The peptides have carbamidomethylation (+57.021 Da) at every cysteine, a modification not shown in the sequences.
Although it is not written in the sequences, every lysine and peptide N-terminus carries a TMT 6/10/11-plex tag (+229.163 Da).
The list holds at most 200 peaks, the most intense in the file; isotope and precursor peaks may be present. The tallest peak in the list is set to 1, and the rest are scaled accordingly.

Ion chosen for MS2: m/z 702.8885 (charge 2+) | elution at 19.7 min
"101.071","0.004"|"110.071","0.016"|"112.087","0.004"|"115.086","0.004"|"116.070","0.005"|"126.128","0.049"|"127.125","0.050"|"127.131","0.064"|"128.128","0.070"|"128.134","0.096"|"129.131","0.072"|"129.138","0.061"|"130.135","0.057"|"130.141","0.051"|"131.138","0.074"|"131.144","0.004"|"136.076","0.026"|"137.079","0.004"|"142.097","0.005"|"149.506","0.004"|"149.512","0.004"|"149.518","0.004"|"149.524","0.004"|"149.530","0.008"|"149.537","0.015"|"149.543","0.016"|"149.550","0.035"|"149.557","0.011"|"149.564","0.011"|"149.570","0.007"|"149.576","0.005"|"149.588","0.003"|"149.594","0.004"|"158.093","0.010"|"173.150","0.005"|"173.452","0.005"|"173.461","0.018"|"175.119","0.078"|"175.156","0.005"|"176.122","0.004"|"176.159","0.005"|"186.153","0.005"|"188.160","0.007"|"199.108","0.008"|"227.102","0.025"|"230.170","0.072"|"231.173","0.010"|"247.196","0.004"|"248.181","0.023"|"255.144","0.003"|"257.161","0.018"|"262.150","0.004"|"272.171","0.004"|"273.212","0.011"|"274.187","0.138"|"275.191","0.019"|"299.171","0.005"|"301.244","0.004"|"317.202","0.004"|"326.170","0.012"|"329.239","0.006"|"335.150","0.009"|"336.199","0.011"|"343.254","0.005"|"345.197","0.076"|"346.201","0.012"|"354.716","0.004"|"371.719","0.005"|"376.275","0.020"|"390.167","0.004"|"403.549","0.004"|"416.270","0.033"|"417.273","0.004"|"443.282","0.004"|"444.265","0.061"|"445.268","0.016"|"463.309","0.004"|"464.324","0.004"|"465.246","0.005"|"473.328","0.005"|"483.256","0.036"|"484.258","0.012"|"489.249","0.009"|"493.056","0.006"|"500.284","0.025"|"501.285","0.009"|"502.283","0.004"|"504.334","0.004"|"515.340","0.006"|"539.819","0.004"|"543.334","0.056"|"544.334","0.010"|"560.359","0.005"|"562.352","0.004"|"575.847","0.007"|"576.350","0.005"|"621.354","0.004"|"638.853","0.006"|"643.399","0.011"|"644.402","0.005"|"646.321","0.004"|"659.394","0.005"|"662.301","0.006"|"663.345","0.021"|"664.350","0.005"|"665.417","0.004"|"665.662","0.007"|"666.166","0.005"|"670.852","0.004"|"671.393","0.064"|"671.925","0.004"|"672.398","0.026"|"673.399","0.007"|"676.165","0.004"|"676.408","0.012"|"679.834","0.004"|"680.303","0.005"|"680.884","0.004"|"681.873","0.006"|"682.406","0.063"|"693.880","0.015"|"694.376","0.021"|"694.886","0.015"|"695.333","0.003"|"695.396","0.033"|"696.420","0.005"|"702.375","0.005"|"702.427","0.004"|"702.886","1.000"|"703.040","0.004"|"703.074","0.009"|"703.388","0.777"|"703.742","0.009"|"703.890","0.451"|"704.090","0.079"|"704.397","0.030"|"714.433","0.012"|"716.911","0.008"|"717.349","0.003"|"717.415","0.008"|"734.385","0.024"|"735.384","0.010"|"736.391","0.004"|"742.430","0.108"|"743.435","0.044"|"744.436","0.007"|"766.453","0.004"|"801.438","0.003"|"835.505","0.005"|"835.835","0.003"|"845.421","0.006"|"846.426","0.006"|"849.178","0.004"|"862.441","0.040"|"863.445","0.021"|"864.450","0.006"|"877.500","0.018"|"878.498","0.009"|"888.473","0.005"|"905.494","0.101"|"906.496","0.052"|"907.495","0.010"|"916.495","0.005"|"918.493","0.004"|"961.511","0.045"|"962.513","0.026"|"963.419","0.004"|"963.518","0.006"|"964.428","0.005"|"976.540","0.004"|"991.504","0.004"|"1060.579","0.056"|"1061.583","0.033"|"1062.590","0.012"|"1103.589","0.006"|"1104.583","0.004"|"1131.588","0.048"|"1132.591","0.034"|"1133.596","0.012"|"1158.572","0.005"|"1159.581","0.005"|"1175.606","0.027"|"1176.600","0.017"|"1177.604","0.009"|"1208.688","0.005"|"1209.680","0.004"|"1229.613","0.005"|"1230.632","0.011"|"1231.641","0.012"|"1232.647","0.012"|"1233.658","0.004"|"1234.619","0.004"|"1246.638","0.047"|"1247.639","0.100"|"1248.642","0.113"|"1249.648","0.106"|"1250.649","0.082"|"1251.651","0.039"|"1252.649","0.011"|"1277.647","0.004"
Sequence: DVVQAYPEVR
Conf.: 99%
Modified residues: only the fixed ones
Chemical formula: C60[13C]4H102N15[15N]O19
Monoisotopic mass: 1403.7612 Da
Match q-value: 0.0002
Organism: Homo sapiens
Neutral mass: 1403.762 Da
Order not shown by the fragments: P7-E8
Assignments: y1 (175.119), y2 (274.187), y4 (500.284), y5 (663.345), y6 (734.385), y7 (862.441), y8 (961.511), y9 (1060.579), b1 (345.197), b2 (444.265), b3 (543.334), b4 (671.393), b5 (742.430), b6 (905.494), b8 (1131.588), y1-NH3 (158.093), y2-NH3 (257.161), y4-NH3 (483.256), y5-NH3 (646.321), y7-NH3 (845.421), b6-NH3 (888.473), a1 (317.202), a2 (416.270), a3 (515.340), a4 (643.399), a5 (714.433), a6 (877.500), a8 (1103.589), precursor-H2O++ (693.880), precursor-NH3++ (694.376), precursor++ (702.886), PE-CO internal (199.108), PE internal (227.102), VQA internal (299.171), PEV internal (326.170), YPE internal (390.167), immonium Q (101.071), immonium R-NH3 (112.087), immonium Y (136.076), intact tag (230.170), reporter (126.128), reporter (127.125), reporter (127.131), reporter (128.128), reporter (128.134), reporter (129.131), reporter (129.138), reporter (130.135), reporter (130.141), reporter (131.138), reporter (131.144), immonium Y 13C (137.079), y1 13C (176.122), intact tag 13C (231.173), y2 13C (275.191), b1 13C (346.201), a2 13C (417.273), b2 13C (445.268), y4-NH3 13C (484.258), y4 13C (501.285), y4 13C2 (502.283), b3 13C (544.334), a4 13C (644.402), y5 13C (664.350), b4 13C (672.398), b4 13C2 (673.399), precursor++ 13C (703.388), precursor++ 13C2 (703.890), precursor++ 13C3 (704.397), y6 13C (735.384), y6 13C2 (736.391), b5 13C (743.435), b5 13C2 (744.436), y7-NH3 13C (846.426), y7 13C (863.445), y7 13C2 (864.450), a6 13C (878.498), b6 13C (906.496), b6 13C2 (907.495), y8 13C (962.513), y8 13C2 (963.518), y9 13C (1061.583), y9 13C2 (1062.590), a8 13C (1104.583), b8 13C (1132.591), b8 13C2 (1133.596)

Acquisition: The material is from Homo sapiens. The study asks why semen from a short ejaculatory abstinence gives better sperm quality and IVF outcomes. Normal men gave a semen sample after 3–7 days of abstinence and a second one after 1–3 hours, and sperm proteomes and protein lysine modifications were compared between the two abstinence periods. Recorded for this sample: material: sperm from semen; clinical group: normal. Protein digestion was performed with trypsin. Spectra were acquired by HCD fragmentation; the instrument was Orbitrap Fusion.